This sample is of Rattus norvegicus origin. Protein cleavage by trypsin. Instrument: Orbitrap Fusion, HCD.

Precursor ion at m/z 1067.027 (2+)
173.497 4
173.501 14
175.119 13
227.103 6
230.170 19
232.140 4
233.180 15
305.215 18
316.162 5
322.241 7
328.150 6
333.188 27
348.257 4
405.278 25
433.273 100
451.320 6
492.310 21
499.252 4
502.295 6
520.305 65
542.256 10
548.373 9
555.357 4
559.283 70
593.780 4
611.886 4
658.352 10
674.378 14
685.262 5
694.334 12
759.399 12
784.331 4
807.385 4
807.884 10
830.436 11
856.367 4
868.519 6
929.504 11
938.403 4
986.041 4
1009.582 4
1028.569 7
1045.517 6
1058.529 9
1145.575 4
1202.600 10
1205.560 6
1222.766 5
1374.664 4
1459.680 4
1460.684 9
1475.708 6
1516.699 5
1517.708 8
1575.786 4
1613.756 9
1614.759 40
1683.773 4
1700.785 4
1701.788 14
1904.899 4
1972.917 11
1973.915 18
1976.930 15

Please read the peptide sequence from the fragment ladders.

The 2+ precursor ion, m/z 1067.027, has neutral mass 2132.039 Da.

Starting from water plus a proton (19.018), the y series reads from the C-terminus:
y1 175.119: +156.101 = R
y2 232.140: +57.021 = G
y3 333.188: +101.048 = T
y5 559.283: +226.095 = a gap (could be E + P, in either order)
y6 658.352: +99.069 = V
y7 759.399: +101.047 = T
y8 830.436: +71.037 = A
y9 929.504: +99.068 = V
y11 1145.575: +216.071 = a gap (could be D + T, or E + S, in either order)
y12 1202.600: +57.025 = G
y14 1459.680: +257.080 = a gap (could be C(+57.02) + P, in either order)
y15 1516.699: +57.019 = G
y16 1613.756: +97.057 = P
y17 1700.785: +87.029 = S
What is left from the last y ion to MH+: 432.26 = Q with the terminal +304.21

Beginning at a proton (1.007), read the b ions from the N-terminus:
b1 433.273: +432.266 = Q with the terminal +304.21
b2 520.305: +87.032 = S
b4 674.378: +154.073 = a gap (could be G + P, in either order)
b 1374.664: +700.286 = a gap of unknown composition
b 1475.708: +101.044 = T

That gives (+304.21)-QSPG[gap 257.080]G[gap 216.071]VATV[gap 226.095]TGR; these steps do not settle the rest.

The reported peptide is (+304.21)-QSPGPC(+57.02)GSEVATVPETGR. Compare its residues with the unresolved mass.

Gap 257.080 -> PC(+57.02) (257.083)
Gap 216.071 -> SE (216.075)
Gap 226.095 -> PE (226.095)
The peptide's calculated mass is 2132.049 Da.

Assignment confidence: 0.99
What each peak is:
b1+ 433.273
y5+ 559.283
b2+ 520.305
y3+ 333.188
a1+ 405.278
a2+ 492.310
tag ion 305.215
b4+ 674.378
y1+ 175.119
y7+ 759.399
y9+ 929.504
y8+ 830.436
y6+ 658.352
y5-NH3+ 542.256
y12+ 1202.600
y16+ 1613.756
y15+ 13C 1517.708
internal-PE 227.103
internal-PET 328.150
b12+ 1475.708
b2-H2O+ 502.295
y3-NH3+ 316.162
y15+ 1516.699
y2+ 232.140
y11+ 1145.575
b11+ 1374.664
y17+ 1700.785
y16++ 807.385
y17-NH3+ 1683.773
y14+ 1459.680